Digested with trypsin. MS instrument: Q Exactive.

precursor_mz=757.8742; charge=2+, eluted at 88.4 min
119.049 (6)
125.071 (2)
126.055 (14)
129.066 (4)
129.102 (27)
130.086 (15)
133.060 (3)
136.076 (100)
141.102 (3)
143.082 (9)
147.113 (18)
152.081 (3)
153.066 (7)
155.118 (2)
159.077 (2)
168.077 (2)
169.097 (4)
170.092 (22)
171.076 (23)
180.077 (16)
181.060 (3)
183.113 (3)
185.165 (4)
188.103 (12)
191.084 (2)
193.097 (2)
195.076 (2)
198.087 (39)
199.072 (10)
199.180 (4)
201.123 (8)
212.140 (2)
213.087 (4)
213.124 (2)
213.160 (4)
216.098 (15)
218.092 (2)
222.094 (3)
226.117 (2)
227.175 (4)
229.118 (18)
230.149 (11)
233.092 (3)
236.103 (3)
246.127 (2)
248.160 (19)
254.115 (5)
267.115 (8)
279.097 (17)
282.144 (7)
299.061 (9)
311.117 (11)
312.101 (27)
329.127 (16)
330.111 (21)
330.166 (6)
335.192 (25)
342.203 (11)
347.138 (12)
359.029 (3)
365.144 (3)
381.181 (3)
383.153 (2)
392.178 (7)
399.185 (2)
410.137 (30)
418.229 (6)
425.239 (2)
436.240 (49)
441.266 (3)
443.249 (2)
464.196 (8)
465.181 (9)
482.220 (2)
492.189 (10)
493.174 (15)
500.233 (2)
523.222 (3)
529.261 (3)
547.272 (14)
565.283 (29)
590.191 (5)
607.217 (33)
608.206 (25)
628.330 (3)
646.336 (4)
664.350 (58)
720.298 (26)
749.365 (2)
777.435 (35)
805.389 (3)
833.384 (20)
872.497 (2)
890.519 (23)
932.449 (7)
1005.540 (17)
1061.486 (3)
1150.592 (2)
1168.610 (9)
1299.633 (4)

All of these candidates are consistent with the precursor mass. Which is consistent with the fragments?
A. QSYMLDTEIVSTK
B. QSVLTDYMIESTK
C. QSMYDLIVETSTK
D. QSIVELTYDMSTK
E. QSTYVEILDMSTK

QSMYDLIVETSTK, listed as C. Looking at matched b and y ions, we get 7 for A, 5 for B, 12 for C, 5 for D and 5 for E.

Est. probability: 99%
What each peak is: 147.11 [y1], 248.16 [y2], 335.19 [y3], 436.24 [y4], 565.28 [y5], 664.35 [y6], 777.44 [y7], 890.52 [y8], 1005.54 [y9], 1168.61 [y10], 216.10 [b2], 347.14 [b3], 129.10 [y1-H2O], 130.09 [y1-NH3], 230.15 [y2-H2O], 418.23 [y4-H2O], 547.27 [y5-H2O], 646.34 [y6-H2O], 1150.59 [y10-H2O], 198.09 [b2-H2O], 199.07 [b2-NH3], 329.13 [b3-H2O], 330.11 [b3-NH3], 492.19 [b4-H2O], 493.17 [b4-NH3], 607.22 [b5-H2O], 608.21 [b5-NH3], 720.30 [b6-H2O], 833.38 [b7-H2O], 932.45 [b8-H2O], 188.10 [a2], 749.37 [p-NH3(2+)], 185.17 [internal IV-CO], 199.18 [internal LI-CO], 201.12 [internal DL-CO], 213.16 [internal IV], 227.18 [internal LI], 229.12 [internal DL], 279.10 [internal YD], 330.17 [internal VET], 342.20 [internal DLI], 392.18 [internal YDL], 410.14 [internal MYD], 443.25 [internal IVET], 523.22 [internal MYDL], 136.08 [imm Y]